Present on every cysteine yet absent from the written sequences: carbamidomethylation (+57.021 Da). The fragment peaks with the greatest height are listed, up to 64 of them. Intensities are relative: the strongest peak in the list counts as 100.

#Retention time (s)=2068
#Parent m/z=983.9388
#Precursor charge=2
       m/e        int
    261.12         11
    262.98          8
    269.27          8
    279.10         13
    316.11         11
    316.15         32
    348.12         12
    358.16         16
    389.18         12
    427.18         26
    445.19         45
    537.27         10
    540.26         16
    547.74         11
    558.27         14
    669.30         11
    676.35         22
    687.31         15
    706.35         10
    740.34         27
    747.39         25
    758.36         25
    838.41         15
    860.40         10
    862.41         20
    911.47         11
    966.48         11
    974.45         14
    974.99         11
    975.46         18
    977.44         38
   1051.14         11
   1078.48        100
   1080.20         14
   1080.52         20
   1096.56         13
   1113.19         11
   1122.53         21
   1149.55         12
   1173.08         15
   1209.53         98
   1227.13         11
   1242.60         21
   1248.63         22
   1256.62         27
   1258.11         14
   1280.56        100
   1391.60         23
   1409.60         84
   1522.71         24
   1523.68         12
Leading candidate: SLDELEAMTDDACDILR (0.99)
PTMs: only the fixed ones
Formula: C79H131N21O33S2
Theoretical neutral mass: 1965.8660 Da
Bond coverage: 10 of 16
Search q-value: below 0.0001
Protein: Serine--tRNA ligase (serS, Q1DAZ4)
Protein positions: 295-311
Taxon: Myxococcus xanthus
Observed mass: 1965.863 Da
Residues whose order the peaks leave open: S1-D3, C13-R17
Peak assignments: y11 = 1280.56 | y9 = 1078.48 | y10 = 1209.53 | y12 = 1409.60 | b4 = 445.19 | y8 = 977.44 | b3 = 316.15 | b7-H2O = 740.34 | b4-H2O = 427.18 | b7 = 758.36 | y6 = 747.39 | y13 = 1522.71 | y12-H2O = 1391.60 | y5 = 676.35 | y7 = 862.41 | int LDE = 358.16 | b5-H2O = 540.26 | b6 = 687.31 | b5 = 558.27 | b6-H2O = 669.30

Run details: Species of origin: Myxococcus xanthus. The sample: material: cells; treatment: biotin 100 µM and cephalexin 35 µg/ml; time: 4 h; medium: 1% CTT liquid medium; extract: streptavidin enrichment of biotinylated proteins, on-bead tryptic digest. Peptides were generated by digestion with trypsin. The instrument in this experiment was Orbitrap Exploris 480; ions were fragmented by HCD.